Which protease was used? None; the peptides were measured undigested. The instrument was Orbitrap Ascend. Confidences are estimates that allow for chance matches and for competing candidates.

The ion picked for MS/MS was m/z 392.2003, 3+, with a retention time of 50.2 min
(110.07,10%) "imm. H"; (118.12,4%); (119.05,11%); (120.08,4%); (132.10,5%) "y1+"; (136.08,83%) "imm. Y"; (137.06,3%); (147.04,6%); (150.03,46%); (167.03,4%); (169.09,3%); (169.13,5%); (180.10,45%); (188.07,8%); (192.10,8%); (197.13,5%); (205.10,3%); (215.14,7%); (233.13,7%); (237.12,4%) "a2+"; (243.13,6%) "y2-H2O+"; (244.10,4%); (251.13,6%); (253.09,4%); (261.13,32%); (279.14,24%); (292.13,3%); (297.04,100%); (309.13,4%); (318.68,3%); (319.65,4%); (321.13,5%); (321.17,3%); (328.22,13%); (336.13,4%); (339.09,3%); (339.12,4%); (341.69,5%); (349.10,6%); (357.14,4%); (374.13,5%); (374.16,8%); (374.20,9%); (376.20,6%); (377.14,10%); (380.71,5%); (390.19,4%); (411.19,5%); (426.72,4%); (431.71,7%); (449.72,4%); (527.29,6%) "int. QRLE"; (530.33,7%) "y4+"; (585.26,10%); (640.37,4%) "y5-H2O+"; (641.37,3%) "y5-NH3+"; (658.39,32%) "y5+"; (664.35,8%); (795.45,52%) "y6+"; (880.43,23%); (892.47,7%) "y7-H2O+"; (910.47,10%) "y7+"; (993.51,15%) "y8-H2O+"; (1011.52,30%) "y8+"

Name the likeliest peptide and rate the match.
YTDHQRLEL (confidence 99%)

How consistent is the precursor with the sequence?
Calculated m/z: 392.1999; error: +1.0 ppm.